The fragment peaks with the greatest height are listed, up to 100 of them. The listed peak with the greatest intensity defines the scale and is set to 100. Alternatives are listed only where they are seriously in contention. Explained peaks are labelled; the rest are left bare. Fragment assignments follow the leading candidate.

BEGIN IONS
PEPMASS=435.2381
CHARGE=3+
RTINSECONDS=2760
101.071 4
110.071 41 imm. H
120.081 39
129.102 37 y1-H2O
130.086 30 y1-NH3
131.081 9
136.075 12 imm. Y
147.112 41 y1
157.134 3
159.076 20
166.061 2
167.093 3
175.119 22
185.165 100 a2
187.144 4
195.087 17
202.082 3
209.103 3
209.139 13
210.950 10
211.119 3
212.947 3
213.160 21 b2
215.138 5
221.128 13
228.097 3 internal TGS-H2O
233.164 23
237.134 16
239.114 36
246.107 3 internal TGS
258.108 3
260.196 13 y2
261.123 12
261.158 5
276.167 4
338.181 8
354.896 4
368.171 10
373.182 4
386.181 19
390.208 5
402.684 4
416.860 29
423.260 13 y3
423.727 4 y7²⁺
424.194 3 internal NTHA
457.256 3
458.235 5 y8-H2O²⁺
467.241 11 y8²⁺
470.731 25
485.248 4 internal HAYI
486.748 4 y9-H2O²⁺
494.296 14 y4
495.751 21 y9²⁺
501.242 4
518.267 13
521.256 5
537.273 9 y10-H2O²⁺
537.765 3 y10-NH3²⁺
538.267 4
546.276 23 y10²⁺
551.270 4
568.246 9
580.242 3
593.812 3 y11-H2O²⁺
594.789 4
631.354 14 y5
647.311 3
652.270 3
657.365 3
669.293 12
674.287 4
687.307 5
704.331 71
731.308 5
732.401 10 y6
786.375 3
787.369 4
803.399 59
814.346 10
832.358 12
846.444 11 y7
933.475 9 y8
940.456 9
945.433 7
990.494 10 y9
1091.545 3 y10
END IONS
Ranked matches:
1. VITGSNTHAYIK [0.99]
PTMs: none
Formula: C58H94N16O18
Cleavages seen: 10 of 11
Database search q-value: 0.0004
Observed mass: 1302.692 Da

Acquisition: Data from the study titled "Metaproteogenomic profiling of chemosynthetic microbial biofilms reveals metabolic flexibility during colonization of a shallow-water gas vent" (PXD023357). Recorded for this sample: organism: microbial mat metagenome (Epsilon- and Gammaproteobacteria); material: filamentous microbial biofilm; setting: shallow-water marine gas vent, about 3 m depth; extract: total protein, Laemmli buffer and urea, in-gel trypsin digest; method: label-free nanoLC-MS/MS, C18, Q Exactive HF, data-dependent acquisition. The enzyme used for digestion was trypsin.